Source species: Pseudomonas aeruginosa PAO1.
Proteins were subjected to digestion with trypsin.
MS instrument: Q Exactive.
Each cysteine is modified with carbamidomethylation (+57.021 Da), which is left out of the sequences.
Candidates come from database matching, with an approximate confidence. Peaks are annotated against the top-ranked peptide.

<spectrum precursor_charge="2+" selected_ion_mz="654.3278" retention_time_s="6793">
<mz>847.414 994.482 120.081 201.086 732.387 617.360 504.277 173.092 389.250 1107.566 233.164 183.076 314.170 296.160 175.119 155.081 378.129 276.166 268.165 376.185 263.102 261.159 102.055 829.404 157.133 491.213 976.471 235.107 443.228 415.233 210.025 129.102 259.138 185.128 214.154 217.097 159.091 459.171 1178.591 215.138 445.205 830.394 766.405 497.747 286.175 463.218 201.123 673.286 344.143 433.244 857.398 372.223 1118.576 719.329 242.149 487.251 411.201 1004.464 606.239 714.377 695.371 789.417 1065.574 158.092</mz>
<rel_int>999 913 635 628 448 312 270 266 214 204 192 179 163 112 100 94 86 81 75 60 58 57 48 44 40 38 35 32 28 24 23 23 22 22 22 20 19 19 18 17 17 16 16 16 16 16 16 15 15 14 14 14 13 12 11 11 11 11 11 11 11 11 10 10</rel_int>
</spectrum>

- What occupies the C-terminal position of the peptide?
  Arginine (R)

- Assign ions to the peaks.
  y1 at 175.119, y2 at 276.166, y3 at 389.250, y4 at 504.277, y5 at 617.360, y6 at 732.387, y7 at 847.414, y8 at 994.482, y8^2 at 497.747, y9 at 1107.566, b2 at 201.086, b3 at 314.170, y1-NH3 at 158.092, y2-NH3 at 259.138, y3-NH3 at 372.223, y4-NH3 at 487.251, y6-H2O at 714.377, y7-H2O at 829.404, y7-NH3 at 830.394, y8-H2O at 976.471, b2-H2O at 183.076, b3-H2O at 296.160, b4-H2O at 443.228, b6-H2O at 673.286, a1 at 102.055, a2 at 173.092, a3 at 286.175, int(AL-CO) at 157.133, int(AL) at 185.128, int(LT) at 215.138, int(LF-CO) at 233.164, int(FD-CO) at 235.107, int(LF) at 261.159, int(FD) at 263.102, int(DDI) at 344.143, int(LFD) at 376.185, int(FDD) at 378.129, int(DDID) at 459.171, int(LFDD) at 491.213, imm. F at 120.081

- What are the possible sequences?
  EALFDDIDLTR
Chance of being right: 0.99